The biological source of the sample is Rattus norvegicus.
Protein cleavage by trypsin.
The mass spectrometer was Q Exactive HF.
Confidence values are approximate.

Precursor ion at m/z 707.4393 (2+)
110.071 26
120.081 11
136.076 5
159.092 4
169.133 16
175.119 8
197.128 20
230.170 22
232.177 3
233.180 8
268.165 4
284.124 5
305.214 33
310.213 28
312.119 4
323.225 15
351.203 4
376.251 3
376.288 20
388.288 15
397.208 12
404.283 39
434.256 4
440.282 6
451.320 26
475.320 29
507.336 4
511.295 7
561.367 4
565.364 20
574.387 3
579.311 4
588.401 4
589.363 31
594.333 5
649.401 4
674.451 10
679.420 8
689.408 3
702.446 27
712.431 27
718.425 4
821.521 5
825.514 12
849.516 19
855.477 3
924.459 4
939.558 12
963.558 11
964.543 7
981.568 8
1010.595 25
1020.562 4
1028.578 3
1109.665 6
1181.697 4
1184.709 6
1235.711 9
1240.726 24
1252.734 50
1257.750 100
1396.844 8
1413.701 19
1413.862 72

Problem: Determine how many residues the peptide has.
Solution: Length: 9 residues.

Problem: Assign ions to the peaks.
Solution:
- 451.320: y1 +K(tmtpro)
- 565.364: y3 +GG
- 712.431: y4 +F
- 825.514: y5 +L
- 376.251: b1 +(tmtpro)-A
- 589.363: b4 +AAA
- 702.446: b5 +L
- 849.516: b6 +F
- 963.558: b8 +GG
- 561.367: a4
- 674.451: a5
- 821.521: a6
- 1413.862: precursor
- 120.081: imm. F
- 305.214: cleaved tag

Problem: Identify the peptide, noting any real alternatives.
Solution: (tmtpro)-AAAALFGGK(tmtpro)
Match confidence: 95%
Alternative assignments: nothing close